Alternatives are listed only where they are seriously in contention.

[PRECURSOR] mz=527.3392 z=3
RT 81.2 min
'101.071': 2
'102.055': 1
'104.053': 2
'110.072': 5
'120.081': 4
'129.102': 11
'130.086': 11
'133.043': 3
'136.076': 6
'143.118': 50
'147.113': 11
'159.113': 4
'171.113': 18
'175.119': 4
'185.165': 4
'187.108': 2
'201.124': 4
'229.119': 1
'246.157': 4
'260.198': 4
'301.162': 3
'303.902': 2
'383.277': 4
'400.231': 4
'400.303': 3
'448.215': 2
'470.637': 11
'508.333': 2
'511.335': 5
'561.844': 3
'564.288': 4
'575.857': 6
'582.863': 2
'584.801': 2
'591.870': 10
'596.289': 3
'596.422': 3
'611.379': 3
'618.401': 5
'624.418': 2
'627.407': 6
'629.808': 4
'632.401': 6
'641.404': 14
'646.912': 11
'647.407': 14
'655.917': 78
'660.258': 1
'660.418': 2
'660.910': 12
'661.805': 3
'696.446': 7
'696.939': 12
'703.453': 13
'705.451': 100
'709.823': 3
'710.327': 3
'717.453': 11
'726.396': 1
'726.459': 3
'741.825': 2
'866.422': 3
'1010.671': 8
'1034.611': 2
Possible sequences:
* GLVGSRPVVTRVVIK (prob. 99%)
Modifications: none
Formula: C71H130N22O18
Theoretical neutral mass: 1578.9933 Da
Intensity explained: 72%
Organism: Homo sapiens
Order not shown by the fragments: S5-R6, P7-R11
Ions assigned: 129.102 y1-H2O, 130.086 y1-NH3, 143.118 a2, 147.113 y1, 171.113 b2, 201.124 int(VT), 260.198 y2, 301.162 int(GSR), 400.231 int(VGSR), 470.637 y13³⁺, 508.333 y14³⁺, 561.844 b11²⁺, 611.379 b12²⁺, 618.401 y11-H2O²⁺, 627.407 y11²⁺, 646.912 y12-H2O²⁺, 647.407 y12-NH3²⁺, 655.917 y12²⁺, 660.910 b13²⁺, 696.446 y13-H2O²⁺, 696.939 y13-NH3²⁺, 705.451 y13²⁺, 717.453 b14²⁺, 1010.671 y9

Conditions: The sample under study is from Homo sapiens. Sample details: material: stimulated saliva; extract: LysC and trypsin digest; method: nano-LC C18 reversed phase, Q Exactive HF, top12 DDA HCD. Proteins were digested with trypsin. Ion dissociation was performed by HCD.